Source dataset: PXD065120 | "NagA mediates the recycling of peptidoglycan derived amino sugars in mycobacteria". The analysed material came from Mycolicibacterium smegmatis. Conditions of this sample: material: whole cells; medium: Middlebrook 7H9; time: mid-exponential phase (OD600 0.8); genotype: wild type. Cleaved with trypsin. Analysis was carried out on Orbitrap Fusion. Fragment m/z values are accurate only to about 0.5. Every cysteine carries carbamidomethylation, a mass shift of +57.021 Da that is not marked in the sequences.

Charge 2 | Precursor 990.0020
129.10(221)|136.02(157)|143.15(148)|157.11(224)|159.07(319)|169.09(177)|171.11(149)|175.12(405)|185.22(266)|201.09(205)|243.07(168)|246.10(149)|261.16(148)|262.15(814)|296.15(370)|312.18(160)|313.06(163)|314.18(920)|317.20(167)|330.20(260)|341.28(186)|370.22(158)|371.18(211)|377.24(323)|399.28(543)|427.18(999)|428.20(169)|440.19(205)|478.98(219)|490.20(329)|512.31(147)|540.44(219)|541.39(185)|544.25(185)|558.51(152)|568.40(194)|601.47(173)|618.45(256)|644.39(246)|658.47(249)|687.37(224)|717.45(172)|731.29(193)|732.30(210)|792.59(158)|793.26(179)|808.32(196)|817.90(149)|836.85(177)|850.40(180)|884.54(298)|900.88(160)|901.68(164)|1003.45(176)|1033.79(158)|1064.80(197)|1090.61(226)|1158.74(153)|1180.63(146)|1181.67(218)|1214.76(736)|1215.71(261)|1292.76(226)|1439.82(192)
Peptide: PSEIIFTTGGTESDNLAVK 99%
Chemical formula: C86H139N21O32; Precursor error: -0.0 ppm; Matched intensity: 36%; Backbone bonds with an ion: 11 of 18; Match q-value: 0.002; Residues the ladder does not order: P1-S2, T11-D14, N15-L16, V18-K19
Fragment ions: {"246.10": "y2 +VK", "317.20": "y3 +A", "544.25": "y5 +NL", "1033.79": "y10", "1090.61": "y11 +G", "1292.76": "y13 +TT", "1439.82": "y14 +F", "185.22": "b2 +PS", "314.18": "b3 +E", "427.18": "b4 +I", "540.44": "b5 +I", "687.37": "b6 +F", "1003.45": "b10", "129.10": "y1-H2O", "296.15": "b3-H2O", "157.11": "a2", "399.28": "a4", "512.31": "a5", "428.20": "b4 iso1"}